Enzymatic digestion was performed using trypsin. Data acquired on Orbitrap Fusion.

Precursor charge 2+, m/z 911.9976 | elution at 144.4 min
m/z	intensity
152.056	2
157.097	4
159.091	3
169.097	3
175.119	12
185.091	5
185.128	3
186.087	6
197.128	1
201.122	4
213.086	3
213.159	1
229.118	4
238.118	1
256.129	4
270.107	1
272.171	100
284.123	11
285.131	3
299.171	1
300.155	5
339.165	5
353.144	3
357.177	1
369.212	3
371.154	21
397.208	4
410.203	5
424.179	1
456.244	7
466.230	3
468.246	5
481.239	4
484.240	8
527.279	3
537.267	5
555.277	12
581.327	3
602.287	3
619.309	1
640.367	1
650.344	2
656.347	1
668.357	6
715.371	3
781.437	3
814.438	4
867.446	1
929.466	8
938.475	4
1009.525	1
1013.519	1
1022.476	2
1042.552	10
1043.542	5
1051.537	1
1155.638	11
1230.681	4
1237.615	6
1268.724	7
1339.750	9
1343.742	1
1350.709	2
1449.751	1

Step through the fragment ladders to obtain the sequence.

Neutral mass 1821.981 Da (precursor m/z 911.9976, 2+).

y ladder, read from the C-terminal end, beginning with water plus a proton (19.018):
y1 175.119: +156.101 = R
y2 272.171: +97.052 = P
y 602.287: +330.116 = an open gap
y 715.371: +113.084 = L/I
y 814.438: +99.067 = V
y 929.466: +115.028 = D
y 1042.552: +113.086 = L/I
y 1155.638: +113.086 = L/I
y 1268.724: +113.086 = L/I
y 1339.750: +71.026 = A
Last y ion to whole peptide (MH+): 483.24 = an open gap

b ions in order from the N-terminus, measured from a proton (1.007):
b2 185.091: +184.084 = a gap that could be P + S
b3 256.129: +71.038 = A
b4 371.154: +115.025 = D
b5 484.240: +113.086 = L/I
b6 555.277: +71.037 = A
b7 668.357: +113.080 = L/I
b8 781.437: +113.080 = L/I

Putting the steps together: (184.084 Da)ADLALLLDVL(330.116 Da)PR. This is not a full sequence. L stands for leucine or isoleucine, which have the same mass.

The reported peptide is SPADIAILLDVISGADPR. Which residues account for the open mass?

- SP: calculated 184.085, observed 184.084
- SGAD: calculated 330.118, observed 330.116
Peptide mass: 1821.984 Da (calculated).

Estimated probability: 0.99
Annotation: a2 = 157.097; int PA = 169.097; y1 = 175.119; b2 = 185.091; int IA = 185.128; int IS = 201.122; int DP = 213.086; int VI = 213.159; int DI = 229.118; b3-H2O = 238.118; b3 = 256.129; y2 = 272.171; int PAD = 284.123; int ADI = 300.155; b4-H2O = 353.144; b4 = 371.154; int PADI = 397.208; a5 = 456.244; b5-H2O = 466.230; int PADIA = 468.246; b5 = 484.240; a6 = 527.279; b6-H2O = 537.267; b6 = 555.277; int PADIAI = 581.327; y6 = 602.287; a7 = 640.367; b7-H2O = 650.344; b7 = 668.357; y7 = 715.371; b8 = 781.437; y8 = 814.438; y9 = 929.466; y10 = 1042.552; y11 = 1155.638; y12 = 1268.724; y13 = 1339.750